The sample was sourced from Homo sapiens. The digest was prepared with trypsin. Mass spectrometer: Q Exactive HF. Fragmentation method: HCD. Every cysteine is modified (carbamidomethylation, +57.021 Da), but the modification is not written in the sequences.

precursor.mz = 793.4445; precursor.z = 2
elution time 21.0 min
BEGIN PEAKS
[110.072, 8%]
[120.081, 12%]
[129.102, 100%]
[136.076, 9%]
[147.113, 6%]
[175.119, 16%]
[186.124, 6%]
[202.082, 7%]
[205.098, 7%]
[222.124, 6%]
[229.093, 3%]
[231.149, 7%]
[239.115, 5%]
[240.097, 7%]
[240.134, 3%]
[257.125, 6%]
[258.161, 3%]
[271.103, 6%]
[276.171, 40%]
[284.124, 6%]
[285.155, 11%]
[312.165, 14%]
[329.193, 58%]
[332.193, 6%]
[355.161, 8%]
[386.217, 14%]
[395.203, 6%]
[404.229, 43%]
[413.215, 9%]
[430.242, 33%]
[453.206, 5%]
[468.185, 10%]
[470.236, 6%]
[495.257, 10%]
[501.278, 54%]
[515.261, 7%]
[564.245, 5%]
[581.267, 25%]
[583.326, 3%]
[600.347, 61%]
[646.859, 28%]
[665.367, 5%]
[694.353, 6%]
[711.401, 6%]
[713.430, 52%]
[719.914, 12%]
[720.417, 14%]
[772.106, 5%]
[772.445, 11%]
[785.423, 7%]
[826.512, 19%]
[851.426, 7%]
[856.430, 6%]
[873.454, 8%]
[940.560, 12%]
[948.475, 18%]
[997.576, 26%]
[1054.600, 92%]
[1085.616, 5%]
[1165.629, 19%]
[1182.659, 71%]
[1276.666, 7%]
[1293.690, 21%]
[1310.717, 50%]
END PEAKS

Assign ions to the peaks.
* 120.08 = imm(F)
* 175.12 = y1
* 229.09 = GGN internal
* 257.13 = QQ internal
* 258.16 = b2-H2O
* 276.17 = b2
* 285.16 = GNI internal
* 312.17 = y3-NH3
* 329.19 = y3
* 386.22 = b3-H2O
* 404.23 = b3
* 413.22 = y4-NH3
* 430.24 = y4
* 501.28 = y5
* 515.26 = b4-NH3
* 600.35 = y6
* 646.86 = y13-H2O^2+
* 711.40 = y14-NH3^2+
* 713.43 = y7
* 719.91 = y14^2+
* 720.42 = y14^2+ isotope
* 826.51 = y8
* 856.43 = b8-NH3
* 873.45 = b8
* 940.56 = y9
* 997.58 = y10
* 1054.60 = y11
* 1085.62 = b10
* 1165.63 = y12-NH3
* 1182.66 = y12
* 1293.69 = y13-NH3
* 1310.72 = y13

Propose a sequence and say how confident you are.
FKQQGGNIIVATPGR 0.99

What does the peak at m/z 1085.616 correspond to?
m/z 1085.616 represents b10, namely the first 10 residues (FKQQGGNIIV), charge 1+.